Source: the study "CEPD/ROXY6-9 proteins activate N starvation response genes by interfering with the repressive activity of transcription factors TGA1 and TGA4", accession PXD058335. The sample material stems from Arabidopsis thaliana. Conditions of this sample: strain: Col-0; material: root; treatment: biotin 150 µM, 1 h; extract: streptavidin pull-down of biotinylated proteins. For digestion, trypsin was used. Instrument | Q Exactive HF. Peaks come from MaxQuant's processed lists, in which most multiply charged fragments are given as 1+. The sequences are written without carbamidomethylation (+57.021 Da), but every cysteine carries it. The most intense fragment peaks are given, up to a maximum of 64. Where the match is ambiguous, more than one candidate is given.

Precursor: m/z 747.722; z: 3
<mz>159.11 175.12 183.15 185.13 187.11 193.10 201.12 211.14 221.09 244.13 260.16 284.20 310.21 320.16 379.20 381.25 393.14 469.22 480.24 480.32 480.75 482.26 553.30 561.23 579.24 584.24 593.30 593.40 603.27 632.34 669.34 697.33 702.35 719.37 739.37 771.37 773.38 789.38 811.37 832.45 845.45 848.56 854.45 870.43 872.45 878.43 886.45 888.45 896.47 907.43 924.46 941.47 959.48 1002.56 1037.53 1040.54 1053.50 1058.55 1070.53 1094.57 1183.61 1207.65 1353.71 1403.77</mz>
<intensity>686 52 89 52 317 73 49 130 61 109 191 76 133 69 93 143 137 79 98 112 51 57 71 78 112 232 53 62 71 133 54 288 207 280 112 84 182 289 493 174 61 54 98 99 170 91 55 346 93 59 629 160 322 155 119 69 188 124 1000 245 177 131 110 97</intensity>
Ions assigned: y2 +IQ (260.16); y6 (739.37); y7 +F (886.45); y9 +PS (1070.53); y10 +L (1183.61); y12 +AV (1353.71); b2 +SV (187.11); b3 +G (244.13); b6 +YGD (579.24); b8 +PL (789.38); b9 +V (888.45); b10 +A (959.48); b11 +V (1058.55); y9-NH3 (1053.50); b6-H2O (561.23); b8-H2O (771.37); b9-H2O (870.43); b10-H2O (941.47); b11-H2O (1040.54); a2 (159.11); PL-CO internal (183.15); GY-CO internal (193.10); PL internal (211.14); GY internal (221.09); LVA internal (284.20); PLV internal (310.21); VGY internal (320.16); PLVA internal (381.25); GYGD internal (393.14); PSFH internal (469.22); PLVAV internal (480.32); PSFHD internal (584.24); PLVAVL internal (593.40); PSFHDI internal (697.33)
Leading candidate: SVGYGDPLVAVLPSFHDINIQ, 0.99
Modifications: none
Molecular formula: C103H157N25O31
Calculated monoisotopic mass: 2240.1477 Da
Bonds covered: 11 of 20
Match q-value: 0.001
Neutral mass: 2240.144 Da
Cleavage: one end was not made by the enzyme